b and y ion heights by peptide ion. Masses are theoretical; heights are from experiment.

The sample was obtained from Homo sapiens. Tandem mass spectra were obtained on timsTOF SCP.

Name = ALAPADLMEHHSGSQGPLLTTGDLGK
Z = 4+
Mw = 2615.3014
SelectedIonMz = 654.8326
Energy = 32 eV
#m/z,relative abundance [%],ion
256.166,100,b_3
317.218,98,y_3
489.267,36,y_5
590.314,69,y_6
691.362,54,y_7
801.870,49,b_16²⁺
804.446,39,y_8
850.396,37,b_17²⁺
852.937,52,y_17²⁺
906.939,39,b_18²⁺
917.458,55,y_18²⁺
917.530,16,y_9
1014.583,26,y_10
1039.520,39,y_20²⁺
1132.552,44,y_22²⁺

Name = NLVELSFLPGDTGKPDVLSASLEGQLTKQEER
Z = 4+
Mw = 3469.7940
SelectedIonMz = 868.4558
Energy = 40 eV
#m/z,relative abundance [%],ion
228.134,100,b_2
569.329,51,b_5
656.361,71,b_6
665.852,72,y_11²⁺
790.405,45,y_6
903.489,67,y_7
1229.625,42,y_23²⁺

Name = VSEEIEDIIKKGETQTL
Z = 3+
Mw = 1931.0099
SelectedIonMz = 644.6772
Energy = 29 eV
#m/z,relative abundance [%],ion
316.150,82,b_3
445.193,73,b_4
687.877,67,y_12²⁺
744.419,92,y_13²⁺
808.941,91,y_14²⁺
873.462,90,y_15²⁺
916.978,100,y_16²⁺
1017.594,95,y_9
1374.747,59,y_12

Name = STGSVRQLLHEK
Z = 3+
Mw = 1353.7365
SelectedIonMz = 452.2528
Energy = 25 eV
#m/z,relative abundance [%],ion
276.155,100,y_2
413.214,58,y_3
432.209,59,b_5
526.298,18,y_4
583.836,65,y_10²⁺
634.359,50,y_11²⁺

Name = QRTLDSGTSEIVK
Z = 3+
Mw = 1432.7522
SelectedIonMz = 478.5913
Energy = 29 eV
#m/z,relative abundance [%],ion
246.181,38,y_2
285.167,56,b_2
307.666,64,b_5²⁺
351.182,40,b_6²⁺
359.265,40,y_3
386.215,48,b_3
468.238,45,y_9²⁺
488.308,26,y_4
499.299,44,b_4
575.340,100,y_5
614.326,92,b_5
644.331,73,b_12²⁺
653.354,56,y_12²⁺
676.388,26,y_6
701.358,29,b_6
733.409,48,y_7
758.379,61,b_7
820.441,51,y_8
859.427,43,b_8
946.459,35,b_9
1075.501,27,b_10

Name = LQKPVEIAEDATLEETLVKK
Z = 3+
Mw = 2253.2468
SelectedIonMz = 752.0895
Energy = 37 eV
#m/z,relative abundance [%],ion
242.150,50,b_2
275.208,69,y_2
348.208,54,b_6²⁺
370.245,63,b_3
374.276,43,y_3
467.298,25,b_4
480.292,58,y_8²⁺
487.360,36,y_4
504.790,49,b_9²⁺
562.303,100,b_10²⁺
566.335,54,y_10²⁺
566.366,37,b_5
588.408,14,y_5
623.848,69,y_11²⁺
648.346,41,b_12²⁺
695.409,50,b_6
717.451,53,y_6
780.430,46,y_14²⁺
808.493,53,b_7
846.493,12,y_7
879.530,27,b_8
943.012,59,y_17²⁺
959.577,43,y_8
1007.059,49,y_18²⁺
1008.572,31,b_9
1060.625,36,y_9
1131.662,35,y_10
1375.731,28,y_12